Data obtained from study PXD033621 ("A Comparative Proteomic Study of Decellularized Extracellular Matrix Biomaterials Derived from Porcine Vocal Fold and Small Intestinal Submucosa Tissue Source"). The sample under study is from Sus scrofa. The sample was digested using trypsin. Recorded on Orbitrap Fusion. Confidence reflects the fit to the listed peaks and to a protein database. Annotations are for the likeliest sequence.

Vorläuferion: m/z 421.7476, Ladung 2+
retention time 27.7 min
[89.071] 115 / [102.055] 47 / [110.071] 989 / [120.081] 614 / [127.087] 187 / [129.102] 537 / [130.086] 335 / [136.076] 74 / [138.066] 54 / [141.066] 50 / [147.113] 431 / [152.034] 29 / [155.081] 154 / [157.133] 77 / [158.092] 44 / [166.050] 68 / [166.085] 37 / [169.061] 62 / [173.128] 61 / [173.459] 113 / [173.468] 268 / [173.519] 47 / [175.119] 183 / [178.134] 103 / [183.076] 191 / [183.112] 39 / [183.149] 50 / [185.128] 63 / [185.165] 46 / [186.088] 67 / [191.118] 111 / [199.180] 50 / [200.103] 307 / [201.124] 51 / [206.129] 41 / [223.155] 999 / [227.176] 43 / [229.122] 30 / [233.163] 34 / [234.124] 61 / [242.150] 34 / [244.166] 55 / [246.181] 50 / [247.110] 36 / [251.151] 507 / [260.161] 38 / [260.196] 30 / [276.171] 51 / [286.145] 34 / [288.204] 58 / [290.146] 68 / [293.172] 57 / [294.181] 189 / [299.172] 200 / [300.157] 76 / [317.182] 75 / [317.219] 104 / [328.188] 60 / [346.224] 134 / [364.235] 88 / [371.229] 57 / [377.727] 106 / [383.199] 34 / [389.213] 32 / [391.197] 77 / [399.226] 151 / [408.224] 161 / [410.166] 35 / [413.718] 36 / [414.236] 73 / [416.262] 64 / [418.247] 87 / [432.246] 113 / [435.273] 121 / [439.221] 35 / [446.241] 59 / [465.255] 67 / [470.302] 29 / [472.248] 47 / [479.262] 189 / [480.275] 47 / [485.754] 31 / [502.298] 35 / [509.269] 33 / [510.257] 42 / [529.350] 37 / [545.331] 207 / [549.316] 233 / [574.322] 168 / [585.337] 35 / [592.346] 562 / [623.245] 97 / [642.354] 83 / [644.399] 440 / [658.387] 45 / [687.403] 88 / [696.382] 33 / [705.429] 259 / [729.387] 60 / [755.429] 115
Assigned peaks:
110.071 immonium H
120.081 immonium F
129.102 y1-H2O
130.086 y1-NH3
147.113 y1
157.133 internal LA-CO
158.092 internal AN-CO
185.128 internal LA
186.088 internal AN
199.180 internal IL-CO
223.155 a2
227.176 internal IL
251.151 b2
276.171 y2-H2O
294.181 y2
299.172 internal LAN
346.224 b3-H2O
364.235 b3
391.197 y3-NH3
408.224 y3
435.273 b4
446.241 internal LANF
479.262 y4
549.316 b5
592.346 y5
696.382 b6
705.429 y6
Sequence: HILANFK 99%
Mods: none; Calculated monoisotopic mass: 841.4810 Da; Precursor mass error: -0.4 ppm; Cleavages seen: 6 of 6; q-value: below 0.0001; Observed mass: 841.481 Da; Residues the ladder does not order: none